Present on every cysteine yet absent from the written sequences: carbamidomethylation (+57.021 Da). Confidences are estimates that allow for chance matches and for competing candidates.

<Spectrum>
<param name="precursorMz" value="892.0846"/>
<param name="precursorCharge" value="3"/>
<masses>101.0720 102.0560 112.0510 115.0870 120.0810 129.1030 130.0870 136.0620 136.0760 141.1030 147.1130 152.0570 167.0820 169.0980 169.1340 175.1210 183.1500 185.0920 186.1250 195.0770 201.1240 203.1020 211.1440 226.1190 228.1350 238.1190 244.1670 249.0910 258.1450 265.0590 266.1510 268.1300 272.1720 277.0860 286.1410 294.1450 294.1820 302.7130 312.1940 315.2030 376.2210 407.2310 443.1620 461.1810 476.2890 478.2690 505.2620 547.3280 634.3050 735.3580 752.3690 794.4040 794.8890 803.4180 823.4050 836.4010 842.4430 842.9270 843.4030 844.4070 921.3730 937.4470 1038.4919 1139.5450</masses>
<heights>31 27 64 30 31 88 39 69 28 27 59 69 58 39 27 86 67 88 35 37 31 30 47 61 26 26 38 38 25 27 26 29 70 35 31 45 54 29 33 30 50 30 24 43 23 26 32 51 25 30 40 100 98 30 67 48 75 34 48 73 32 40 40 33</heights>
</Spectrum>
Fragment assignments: y1 +K = 147.1130; y3 +TQ = 376.2210; y4 +E = 505.2620; y5 +E = 634.3050; y6 +T = 735.3580; y7 +T = 836.4010; y8 +T = 937.4470; y9 +T = 1038.4919; y10 +T = 1139.5450; b2 +M(ox)E = 277.0860; b8 = 921.3730; y1-H2O = 129.1030; y1-NH3 = 130.0870; y2-NH3 = 258.1450; b4-H3PO4 = 443.1620; b7-H3PO4 = 752.3690; b8-H3PO4 = 823.4050; a2 = 249.0910; int PIT-H2O = 294.1820; int PIT = 312.1940; int PS(ph)PV = 461.1810; Imm-Q = 101.0720; Imm-E = 102.0560
Hits:
  M(ox)EPS(ph)PVLAPITTTTTTTTTEETQK: 0.98
Mods: oxidation on M1 and phosphorylation on S4; Elemental formula: C109H185N26O47PS; Error: -0.9 ppm; Intensity explained: 33%; Taxon: Neurospora crassa; Neutral mass: 2673.232 Da; Order taken from the database: M1-E2, P3-A8, P9-T14, T22-Q23

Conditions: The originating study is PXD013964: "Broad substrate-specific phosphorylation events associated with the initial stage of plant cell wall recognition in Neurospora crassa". organism=Neurospora crassa. Protease for the digest: trypsin. Which instrument? Q Exactive.